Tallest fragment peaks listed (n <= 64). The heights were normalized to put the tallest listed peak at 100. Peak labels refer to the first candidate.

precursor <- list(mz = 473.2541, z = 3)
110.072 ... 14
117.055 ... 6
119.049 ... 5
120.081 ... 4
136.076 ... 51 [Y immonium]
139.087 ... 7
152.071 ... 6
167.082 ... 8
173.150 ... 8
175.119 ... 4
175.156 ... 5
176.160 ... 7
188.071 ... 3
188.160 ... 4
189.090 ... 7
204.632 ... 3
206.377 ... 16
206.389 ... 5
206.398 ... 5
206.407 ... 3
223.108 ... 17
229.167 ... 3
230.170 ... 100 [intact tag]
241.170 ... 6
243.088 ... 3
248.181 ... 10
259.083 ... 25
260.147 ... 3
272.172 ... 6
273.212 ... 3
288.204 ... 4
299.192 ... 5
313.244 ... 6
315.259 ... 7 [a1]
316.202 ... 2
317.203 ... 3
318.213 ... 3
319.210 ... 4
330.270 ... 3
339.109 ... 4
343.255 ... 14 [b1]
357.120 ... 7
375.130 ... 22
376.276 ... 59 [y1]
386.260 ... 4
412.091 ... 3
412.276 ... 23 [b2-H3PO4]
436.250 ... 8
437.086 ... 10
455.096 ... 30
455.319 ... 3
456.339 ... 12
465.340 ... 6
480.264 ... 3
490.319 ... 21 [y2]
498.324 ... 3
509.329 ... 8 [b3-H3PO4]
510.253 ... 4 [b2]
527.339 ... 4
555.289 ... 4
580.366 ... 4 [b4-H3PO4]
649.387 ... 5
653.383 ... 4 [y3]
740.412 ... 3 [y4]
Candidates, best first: {"[+229.1629]-IS[+79.9663]PASYNK[+229.1629]": "high, 99%"}
Molecular formula: C55[13C]8H103N12[15N]2O20P
Calculated mass: 1416.7420 Da
Explained intensity: 46%
Bonds covered: 6 of 7
Species: Homo sapiens
Residues the ladder does not order: P3-A4

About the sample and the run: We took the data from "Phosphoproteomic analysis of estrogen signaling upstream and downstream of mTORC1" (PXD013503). Taxonomy: Homo sapiens. Recorded for this sample: strain: MCF-7; material: cells; mixed conditions: estrogen; estrogen plus rapamycin. Instrument for these spectra: Q Exactive.